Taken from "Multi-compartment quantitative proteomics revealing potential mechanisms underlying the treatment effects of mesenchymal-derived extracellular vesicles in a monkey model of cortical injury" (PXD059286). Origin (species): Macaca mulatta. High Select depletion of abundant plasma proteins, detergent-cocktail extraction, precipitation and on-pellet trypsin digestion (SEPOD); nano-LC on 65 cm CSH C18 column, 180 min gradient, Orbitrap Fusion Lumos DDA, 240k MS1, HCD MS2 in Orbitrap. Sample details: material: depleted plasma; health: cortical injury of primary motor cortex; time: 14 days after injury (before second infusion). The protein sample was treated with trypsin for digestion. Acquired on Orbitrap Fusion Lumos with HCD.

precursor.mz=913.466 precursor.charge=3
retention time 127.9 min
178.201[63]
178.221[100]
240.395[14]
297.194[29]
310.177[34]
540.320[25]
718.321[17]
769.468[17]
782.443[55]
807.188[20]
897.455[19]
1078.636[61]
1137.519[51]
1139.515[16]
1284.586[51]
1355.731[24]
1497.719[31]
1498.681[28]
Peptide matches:
1. C[+57.0215]PFPLRPDN[-17.0265]GFVNYPAKPVLYYK (35%)
Neutral mass: 2737.376 Da
Ions assigned:
mz,ion
297.194,PAK internal
310.177,y_2+
782.443,y_6+
1078.636,y_9+
1137.519,b_10+
1284.586,b_11+
1355.731,y_11+
1497.719,b_13+